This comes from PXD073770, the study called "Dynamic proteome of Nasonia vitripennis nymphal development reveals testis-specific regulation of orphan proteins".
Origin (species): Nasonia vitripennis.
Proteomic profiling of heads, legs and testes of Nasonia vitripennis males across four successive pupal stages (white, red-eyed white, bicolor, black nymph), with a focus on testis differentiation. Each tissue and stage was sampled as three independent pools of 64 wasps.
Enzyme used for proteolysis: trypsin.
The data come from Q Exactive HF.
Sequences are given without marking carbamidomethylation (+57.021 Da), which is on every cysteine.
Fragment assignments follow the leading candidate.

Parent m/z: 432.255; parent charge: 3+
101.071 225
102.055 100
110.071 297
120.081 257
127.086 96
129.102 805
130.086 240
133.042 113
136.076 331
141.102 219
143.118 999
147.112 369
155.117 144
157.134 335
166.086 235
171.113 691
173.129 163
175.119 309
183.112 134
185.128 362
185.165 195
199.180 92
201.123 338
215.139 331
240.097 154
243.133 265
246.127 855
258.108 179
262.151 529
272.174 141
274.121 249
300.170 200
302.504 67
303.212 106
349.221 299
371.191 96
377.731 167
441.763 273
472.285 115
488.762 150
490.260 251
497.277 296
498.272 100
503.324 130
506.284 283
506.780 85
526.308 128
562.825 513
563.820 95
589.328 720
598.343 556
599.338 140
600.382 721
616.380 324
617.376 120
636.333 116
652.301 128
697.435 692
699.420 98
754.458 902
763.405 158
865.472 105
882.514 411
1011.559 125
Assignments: 147.112: y1, 303.212: y2, 600.382: y5, 697.435: y6, 349.221: y6²⁺, 754.458: y7, 377.731: y7²⁺, 882.514: y8, 441.763: y8²⁺, 1011.559: y9, 506.284: y9²⁺, 562.825: y10²⁺, 598.343: y11²⁺, 171.113: b2, 129.102: y1-H2O, 130.086: y1-NH3, 497.277: y9-H2O²⁺, 143.118: a2, 157.134: int AL-CO, 173.129: int SL-CO, 183.112: int SL-H2O, 185.128: int AL, 201.123: int SL, 215.139: int LE-CO, 240.097: int EQ-H2O, 243.133: int LE, 258.108: int EQ, 371.191: int LEQ, 101.071: Q immonium, 102.055: E immonium
Candidates:
#1 VALEQGPPSLRK | 0.99
Elemental formula: C57H99N17O17; Explained intensity: 60%; Bond coverage: 9 of 11; From protein: Amino acid transporter transmembrane domain-containing protein (A0A7M7M239); Position in protein: 132-143; Species: Nasonia vitripennis; Observed mass: 1293.743 Da; Stretches of unproven order: P8-L10